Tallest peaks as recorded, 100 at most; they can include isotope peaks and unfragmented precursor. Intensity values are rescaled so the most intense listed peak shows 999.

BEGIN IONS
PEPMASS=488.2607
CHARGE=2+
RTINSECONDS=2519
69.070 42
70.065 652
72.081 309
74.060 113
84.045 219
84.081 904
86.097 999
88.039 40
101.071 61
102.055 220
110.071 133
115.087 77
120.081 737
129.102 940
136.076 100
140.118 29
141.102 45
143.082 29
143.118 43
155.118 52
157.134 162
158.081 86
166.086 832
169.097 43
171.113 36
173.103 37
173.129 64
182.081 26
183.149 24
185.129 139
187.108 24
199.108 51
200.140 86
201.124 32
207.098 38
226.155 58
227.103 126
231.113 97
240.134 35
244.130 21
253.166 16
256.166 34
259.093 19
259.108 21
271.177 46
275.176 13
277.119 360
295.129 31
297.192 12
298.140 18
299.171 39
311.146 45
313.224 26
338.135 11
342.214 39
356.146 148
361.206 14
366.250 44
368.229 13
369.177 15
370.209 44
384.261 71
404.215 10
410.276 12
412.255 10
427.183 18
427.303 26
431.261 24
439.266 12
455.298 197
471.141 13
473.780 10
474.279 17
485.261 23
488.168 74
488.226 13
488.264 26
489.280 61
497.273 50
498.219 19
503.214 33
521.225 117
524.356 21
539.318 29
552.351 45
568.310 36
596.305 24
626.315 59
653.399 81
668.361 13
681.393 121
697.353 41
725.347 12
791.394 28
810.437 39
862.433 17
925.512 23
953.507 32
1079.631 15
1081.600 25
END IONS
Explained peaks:
ion	m/z
imm L/I	86.097
imm K-17	84.081
y1	166.086
imm F	120.081
imm P	70.065
y2-18	277.119
imm E	102.055
imm E-18	84.045
b5	455.298
a2	157.134
int PEE	356.146
b2	185.129
int PE	227.103
b7	681.393
y4	521.225
int AK	200.140
a7	653.399
int AA-28	115.087
b4	384.261
int PE-28	199.108
int AKA	271.177
int AP-28	141.102
b6	552.351
b4-18	366.250
int AP	169.097
b8	810.437
int AKAA	342.214
int AAP	240.134
y4-18	503.214
y2	295.129
int AA	143.082
y7	791.394
a5	427.303
parent(2+)	488.264
b3	313.224
a6	524.356
int EE	259.093
int APEE	427.183
int APE	298.140
y8	862.433
int AAPE	369.177
int KAAP	368.229
int PEE-18	338.135
Proposed sequence: IAKAAPEEF (99%)
Mods: none
Chemical formula: C45H70N10O14
Monoisotopic mass: 974.5073 Da
Intensity explained: 68%
Cleavages seen: 8 of 8
Protein match: Immunoglobulin-binding protein 1 (IGBP1, P78318)
Position in protein: 285-293
Organism: Homo sapiens
Neutral mass: 974.507 Da
Stretches of unproven order: none

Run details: The study's record names Homo sapiens and Human immunodeficiency virus 1. Recorded for this sample: strain: CD4.221-C*12:02; material: B lymphoblastoid cells; treatment: HIV-1 NL4-3 PolV472A infection; genotype: virus Pol V472A mutant; time: 3 days post infection; extract: HLA class I peptides (W6/32 immunoprecipitation); fraction: even fraction pool. Was there a digestion step? No, the peptides were measured without protease treatment. MS used: Q Exactive HF.